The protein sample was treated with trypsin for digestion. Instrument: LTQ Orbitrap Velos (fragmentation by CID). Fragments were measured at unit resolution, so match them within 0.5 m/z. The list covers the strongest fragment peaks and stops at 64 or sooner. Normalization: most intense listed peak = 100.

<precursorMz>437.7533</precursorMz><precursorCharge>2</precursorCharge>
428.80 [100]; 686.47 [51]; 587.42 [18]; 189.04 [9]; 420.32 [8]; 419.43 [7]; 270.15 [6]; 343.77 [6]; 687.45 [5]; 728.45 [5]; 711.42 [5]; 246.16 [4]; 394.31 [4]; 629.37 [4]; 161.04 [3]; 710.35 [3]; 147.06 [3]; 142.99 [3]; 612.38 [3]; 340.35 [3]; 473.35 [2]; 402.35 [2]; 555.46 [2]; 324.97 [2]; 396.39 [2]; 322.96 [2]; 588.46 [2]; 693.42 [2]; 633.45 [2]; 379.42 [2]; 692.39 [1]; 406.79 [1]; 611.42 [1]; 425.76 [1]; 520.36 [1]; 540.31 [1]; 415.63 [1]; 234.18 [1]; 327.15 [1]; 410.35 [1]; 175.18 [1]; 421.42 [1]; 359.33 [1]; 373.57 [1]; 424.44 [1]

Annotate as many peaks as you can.
428.80 parent-18^2 | 686.47 y6 | 587.42 y5 | 189.04 b2 | 270.15 b3-18 | 343.77 y6^2 | 687.45 y6 isotope | 728.45 b7 | 711.42 b7-17 | 246.16 y2 | 394.31 y7^2 | 629.37 b6 | 161.04 a2 | 710.35 b7-18 | 147.06 y1 | 612.38 b6-17 | 473.35 y4 | 402.35 b4 | 588.46 y5 isotope

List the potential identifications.
STVNNIVK
Confidence: very strong

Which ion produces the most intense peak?
The ion parent-18^2 accounts for m/z 428.80: the whole peptide after loss of water.

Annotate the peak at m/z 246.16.
At m/z 246.16: y2, corresponding to the last 2 residues (VK), charge 1+.